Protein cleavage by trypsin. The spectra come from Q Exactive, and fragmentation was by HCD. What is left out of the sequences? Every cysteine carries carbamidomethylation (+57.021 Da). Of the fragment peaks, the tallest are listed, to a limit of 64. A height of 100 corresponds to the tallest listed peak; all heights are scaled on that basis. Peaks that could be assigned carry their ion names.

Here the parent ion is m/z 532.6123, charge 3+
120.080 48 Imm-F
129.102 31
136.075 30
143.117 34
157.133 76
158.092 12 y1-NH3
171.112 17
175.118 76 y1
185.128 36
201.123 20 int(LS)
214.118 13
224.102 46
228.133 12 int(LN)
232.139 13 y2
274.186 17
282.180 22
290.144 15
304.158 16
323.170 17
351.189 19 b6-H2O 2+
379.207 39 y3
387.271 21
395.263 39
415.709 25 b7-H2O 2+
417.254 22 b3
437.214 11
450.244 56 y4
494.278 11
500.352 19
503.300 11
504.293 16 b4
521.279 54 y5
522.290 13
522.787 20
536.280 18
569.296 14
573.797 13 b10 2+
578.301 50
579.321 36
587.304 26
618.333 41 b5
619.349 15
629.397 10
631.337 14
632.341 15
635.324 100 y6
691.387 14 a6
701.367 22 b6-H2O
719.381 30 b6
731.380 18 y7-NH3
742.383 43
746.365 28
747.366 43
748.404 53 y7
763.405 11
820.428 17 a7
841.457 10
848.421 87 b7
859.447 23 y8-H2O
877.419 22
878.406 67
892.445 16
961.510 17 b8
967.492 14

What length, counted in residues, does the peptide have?
It has 14 residues.

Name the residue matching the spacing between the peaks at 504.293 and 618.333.
Between the peaks lies a gap of 114.040, matching asparagine (N), for which the residue mass is 114.043.

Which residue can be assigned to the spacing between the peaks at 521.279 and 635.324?
Here the gap is 114.045, a match for asparagine (N) with its residue mass of 114.043.

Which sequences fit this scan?
RFLSNTELNAAFGR [high]

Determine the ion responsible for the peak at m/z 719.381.
The identity of the m/z 719.381 peak is b6: the first 6 residues (RFLSNT), charge 1+.

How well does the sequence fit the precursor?
-4.1 ppm, based on a calculated m/z of 532.6145.

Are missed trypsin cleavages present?
1 in total, after R1.

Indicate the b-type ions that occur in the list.
b3, b4, b5, b6, b7, b8 and b10.